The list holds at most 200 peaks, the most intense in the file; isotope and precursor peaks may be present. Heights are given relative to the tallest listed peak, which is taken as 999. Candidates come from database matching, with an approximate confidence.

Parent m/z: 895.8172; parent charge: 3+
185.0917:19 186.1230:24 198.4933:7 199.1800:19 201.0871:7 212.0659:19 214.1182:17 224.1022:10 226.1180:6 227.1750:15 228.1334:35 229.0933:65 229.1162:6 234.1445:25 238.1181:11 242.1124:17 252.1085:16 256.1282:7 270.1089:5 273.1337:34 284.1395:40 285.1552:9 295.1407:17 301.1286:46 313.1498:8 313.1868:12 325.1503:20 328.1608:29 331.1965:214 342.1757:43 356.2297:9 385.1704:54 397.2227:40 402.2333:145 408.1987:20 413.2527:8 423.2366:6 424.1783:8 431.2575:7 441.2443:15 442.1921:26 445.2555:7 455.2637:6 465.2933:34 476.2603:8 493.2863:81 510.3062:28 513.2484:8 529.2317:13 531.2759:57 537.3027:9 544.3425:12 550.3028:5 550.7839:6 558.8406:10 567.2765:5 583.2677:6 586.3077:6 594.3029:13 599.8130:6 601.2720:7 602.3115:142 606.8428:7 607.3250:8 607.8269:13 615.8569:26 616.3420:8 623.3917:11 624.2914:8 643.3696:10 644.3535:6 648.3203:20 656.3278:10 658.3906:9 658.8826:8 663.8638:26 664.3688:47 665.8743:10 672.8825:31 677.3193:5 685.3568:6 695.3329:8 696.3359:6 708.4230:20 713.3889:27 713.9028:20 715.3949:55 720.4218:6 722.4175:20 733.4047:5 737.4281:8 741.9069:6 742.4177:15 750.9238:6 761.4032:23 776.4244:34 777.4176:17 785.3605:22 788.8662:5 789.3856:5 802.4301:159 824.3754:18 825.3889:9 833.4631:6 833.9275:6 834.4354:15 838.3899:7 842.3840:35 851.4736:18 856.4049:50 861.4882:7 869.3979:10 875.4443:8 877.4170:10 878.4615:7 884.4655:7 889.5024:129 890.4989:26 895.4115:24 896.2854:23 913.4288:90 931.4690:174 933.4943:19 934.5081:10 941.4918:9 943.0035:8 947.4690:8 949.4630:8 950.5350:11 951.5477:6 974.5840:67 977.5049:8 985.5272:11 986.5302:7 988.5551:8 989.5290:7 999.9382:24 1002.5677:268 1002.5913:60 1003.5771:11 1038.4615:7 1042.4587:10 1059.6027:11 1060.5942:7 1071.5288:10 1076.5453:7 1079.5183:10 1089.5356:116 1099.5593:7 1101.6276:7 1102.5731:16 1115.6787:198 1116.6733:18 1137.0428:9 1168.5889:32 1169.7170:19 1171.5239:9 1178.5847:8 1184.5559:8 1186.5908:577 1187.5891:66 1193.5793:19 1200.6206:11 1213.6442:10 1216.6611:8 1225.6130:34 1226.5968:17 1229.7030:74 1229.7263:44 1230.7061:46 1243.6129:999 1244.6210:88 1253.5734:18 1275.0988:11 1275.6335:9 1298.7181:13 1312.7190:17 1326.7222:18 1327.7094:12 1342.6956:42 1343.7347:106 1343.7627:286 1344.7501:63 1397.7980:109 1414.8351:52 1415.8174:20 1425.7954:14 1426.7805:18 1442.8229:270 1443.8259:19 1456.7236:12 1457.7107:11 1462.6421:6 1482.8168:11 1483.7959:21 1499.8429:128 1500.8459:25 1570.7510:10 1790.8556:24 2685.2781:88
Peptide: LKNHPWLILNNVGPSAESLAEAPSK
Conf.: confident, 99%
Modified residues: none | Calculated monoisotopic mass: 2684.4286 Da | Intensity explained: 69% | Cleavages seen: 19 of 24 | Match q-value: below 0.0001 | Protein's organism: Sordaria macrospora | Measured neutral mass: 2684.430 Da | Order taken from the database: L1-N3, P5-W6, S15-A16, S24-K25
Assignments:
* 185.0917 = internal PS
* 186.1230 = internal NV-CO
* 199.1800 = internal LI-CO
* 201.0871 = internal AE
* 214.1182 = internal NV
* 224.1022 = internal GPS-H2O
* 227.1750 = internal LI
* 228.1334 = internal LN
* 229.0933 = internal NN
* 234.1445 = y2
* 238.1181 = internal PSA-H2O
* 242.1124 = internal GPS
* 252.1085 = internal NH
* 256.1282 = internal PSA
* 284.1395 = internal PW
* 313.1498 = internal GPSA
* 313.1868 = y3-H2O
* 328.1608 = internal NNV
* 331.1965 = y3
* 342.1757 = internal LNN
* 356.2297 = b3
* 385.1704 = internal PSAE
* 397.2227 = internal PWL
* 402.2333 = y4
* 413.2527 = internal WLI
* 441.2443 = internal LNNV
* 445.2555 = b7 2+
* 455.2637 = internal ILNN
* 465.2933 = a4
* 476.2603 = b4-NH3
* 493.2863 = b4
* 510.3062 = internal PWLI
* 531.2759 = y5
* 602.3115 = y6
* 606.8428 = b10-NH3 2+
* 623.3917 = internal PWLIL
* 663.8638 = b11-NH3 2+
* 715.3949 = y7
* 737.4281 = internal PWLILN
* 741.9069 = b13-NH3 2+
* 776.4244 = b6
* 802.4301 = y8
* 833.4631 = b15-H2O 2+
* 889.5024 = b7
* 890.4989 = b7 isotope
* 931.4690 = y9
* 933.4943 = b17-H2O 2+
* 974.5840 = a8
* 977.5049 = b18-NH3 2+
* 1002.5913 = b8
* 1071.5288 = y11-H2O
* 1089.5356 = y11
* 1115.6787 = b9
* 1116.6733 = b9 isotope
* 1168.5889 = y12-H2O
* 1186.5908 = y12
* 1187.5891 = y12 isotope
* 1225.6130 = y13-H2O
* 1226.5968 = y13-NH3
* 1229.7030 = b10
* 1230.7061 = b10 isotope
* 1243.6129 = y13
* 1244.6210 = y13 isotope
* 1326.7222 = b11-NH3
* 1343.7627 = b11
* 1414.8351 = a12
* 1425.7954 = b12-NH3
* 1442.8229 = b12
* 1443.8259 = b12 isotope
* 1456.7236 = y15
* 1482.8168 = b13-NH3
* 1499.8429 = b13
* 1500.8459 = b13 isotope
* 1570.7510 = y16

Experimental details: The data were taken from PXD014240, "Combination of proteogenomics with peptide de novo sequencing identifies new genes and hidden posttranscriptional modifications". The sample is from Sordaria macrospora. Recorded for this sample: strain: R19027 (wild type); genotype: wild type; genome: PRJNA391581; material: mycelium; time: 7 days; medium: BMM liquid medium; method: trypsin digestion, pH 8. The protease here was trypsin.